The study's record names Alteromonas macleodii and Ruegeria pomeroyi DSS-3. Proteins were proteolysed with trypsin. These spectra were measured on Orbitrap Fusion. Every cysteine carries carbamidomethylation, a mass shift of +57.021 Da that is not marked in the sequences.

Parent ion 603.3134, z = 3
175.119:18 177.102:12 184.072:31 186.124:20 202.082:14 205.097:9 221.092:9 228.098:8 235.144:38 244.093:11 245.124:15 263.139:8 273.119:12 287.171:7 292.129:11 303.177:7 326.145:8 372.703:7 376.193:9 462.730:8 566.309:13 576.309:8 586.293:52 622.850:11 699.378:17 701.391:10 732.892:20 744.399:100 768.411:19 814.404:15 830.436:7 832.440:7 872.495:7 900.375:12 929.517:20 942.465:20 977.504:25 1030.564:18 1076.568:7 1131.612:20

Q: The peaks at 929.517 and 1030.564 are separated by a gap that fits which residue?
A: Gap: 101.047 | Match: threonine (T) | Residue mass: 101.048

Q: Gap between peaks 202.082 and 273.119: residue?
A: The peaks are 71.037 apart, matching alanine (A) with residue mass 71.037.

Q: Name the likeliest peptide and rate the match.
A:
1. GSGAAGYLTTGKPATVSNR, very strong, 99%

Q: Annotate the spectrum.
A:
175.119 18 y1
177.102 12 ?
184.072 31 b3-18
186.124 20 int. GK
202.082 14 b3
205.097 9 ?
221.092 9 int. GY
228.098 8 ?
235.144 38 ?
244.093 11 ?
245.124 15 a4
263.139 8 ?
273.119 12 b4
287.171 7 int. TGK
292.129 11 int. AGY
303.177 7 ?
326.145 8 b5-18
372.703 7 y7^2
376.193 9 y3
462.730 8 ?
566.309 13 y11^2
576.309 8 y5
586.293 52 ?
622.850 11 y12^2
699.378 17 ?
701.391 10 ?
732.892 20 y14^2
744.399 100 y7
768.411 19 y15^2
814.404 15 ?
830.436 7 ?
832.440 7 y17^2
872.495 7 y8
900.375 12 ?
929.517 20 y9
942.465 20 ?
977.504 25 ?
1030.564 18 y10
1076.568 7 ?
1131.612 20 y11
Probably mixed in: KVFEVVEAQR/2 at m/z 602.84, with y2 at 303.177, y6 at 701.391, y7 at 830.436, y8 at 977.504, y9 at 1076.568